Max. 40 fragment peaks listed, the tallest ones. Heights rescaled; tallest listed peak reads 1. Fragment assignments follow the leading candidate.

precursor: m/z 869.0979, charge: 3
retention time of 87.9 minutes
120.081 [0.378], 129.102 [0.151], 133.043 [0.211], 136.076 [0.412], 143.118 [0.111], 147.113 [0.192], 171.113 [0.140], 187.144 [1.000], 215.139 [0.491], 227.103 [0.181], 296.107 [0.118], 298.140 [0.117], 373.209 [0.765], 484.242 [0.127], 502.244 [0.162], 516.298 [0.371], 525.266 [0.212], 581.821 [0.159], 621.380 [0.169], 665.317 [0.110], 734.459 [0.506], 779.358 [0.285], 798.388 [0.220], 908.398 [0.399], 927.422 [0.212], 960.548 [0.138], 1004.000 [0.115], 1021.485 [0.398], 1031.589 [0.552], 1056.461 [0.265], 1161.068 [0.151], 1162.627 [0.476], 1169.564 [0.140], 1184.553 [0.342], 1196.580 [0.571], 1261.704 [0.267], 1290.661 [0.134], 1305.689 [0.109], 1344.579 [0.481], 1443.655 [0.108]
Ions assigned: 147.113 (y1), 373.209 (y3), 502.244 (y4), 665.317 (y5), 779.358 (y6), 908.398 (y7), 1021.485 (y8), 1184.553 (y9), 1344.579 (y10), 1443.655 (y11), 621.380 (b6), 734.459 (b7), 960.548 (b9), 1031.589 (b10), 516.298 (b10 2+), 1162.627 (b11), 581.821 (b11 2+), 1261.704 (b12), 129.102 (y1-H2O), 484.242 (y4-H2O), 927.422 (y15-H2O 2+), 143.118 (internal LG-CO), 171.113 (internal LG), 227.103 (internal PE), 298.140 (internal PEA), 133.043 (C(cam) immonium), 136.076 (Y immonium)
Suggested sequence: SILGHILPEAMVC[Carbamidomethyl]YLENYEPEK [0.99]
PTMs: carbamidomethylation on C13
Chemical formula: C117H181N27O36S2
Calculated mass: 2604.2604 Da
Intensity explained: 66%
Source protein: DnaJ heat shock protein family (Hsp40) member C13 (Dnajc13, D4AFX7)
Protein's organism: Mus musculus
Neutral mass: 2604.272 Da
Order not shown by the fragments: S1-I6, P8-E9, P20-E21

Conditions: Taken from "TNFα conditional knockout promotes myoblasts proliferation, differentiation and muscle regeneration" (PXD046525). Sample from Mus musculus. Conditions of this sample: material: primary myoblasts; genotype: floxed control (Tnf flox); time: 2 days differentiation; extract: nuclear protein fraction. The peptides come from proteins digested with trypsin. Instrument: Orbitrap Exploris 480; fragmentation: HCD.